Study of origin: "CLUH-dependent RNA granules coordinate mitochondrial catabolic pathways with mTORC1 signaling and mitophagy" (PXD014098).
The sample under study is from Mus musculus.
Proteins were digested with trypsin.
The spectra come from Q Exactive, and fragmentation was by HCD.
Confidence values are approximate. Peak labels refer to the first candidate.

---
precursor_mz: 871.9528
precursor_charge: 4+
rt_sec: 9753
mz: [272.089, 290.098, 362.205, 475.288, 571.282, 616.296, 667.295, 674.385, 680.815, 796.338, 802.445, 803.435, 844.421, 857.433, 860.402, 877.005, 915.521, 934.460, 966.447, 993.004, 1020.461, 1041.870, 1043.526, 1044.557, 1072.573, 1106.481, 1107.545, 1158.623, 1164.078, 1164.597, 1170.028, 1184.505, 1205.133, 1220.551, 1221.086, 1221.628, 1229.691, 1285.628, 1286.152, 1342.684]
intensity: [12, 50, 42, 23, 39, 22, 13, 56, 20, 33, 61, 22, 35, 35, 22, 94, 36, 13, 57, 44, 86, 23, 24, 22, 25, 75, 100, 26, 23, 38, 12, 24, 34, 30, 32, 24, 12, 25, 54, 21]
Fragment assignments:
- y3 +SQK, 362.205
- y4 +L, 475.288
- y6 +AQ, 674.385
- y7 +Q, 802.445
- y8 +L, 915.521
- y9 +E, 1044.557
- y10 +N, 1158.623
- b11++, 616.296
- b12++ +E, 680.815
- b17++, 993.004
- b18++ +T, 1043.526
- b19++ +Q, 1107.545
- b20++ +L, 1164.078
- b22++ +NE, 1285.628
- b22+++, 857.433
- b27+++, 1041.870
Best candidate: AFQAQRGESQQEVQRLQTQLNELQAQLSQK
Estimated probability: 90%
Other contenders: none in contention
Calculated monoisotopic mass: 3483.7819 Da; Precursor error: +0.1 ppm; Intensity explained: 40%; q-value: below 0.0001; Taxon: Mus musculus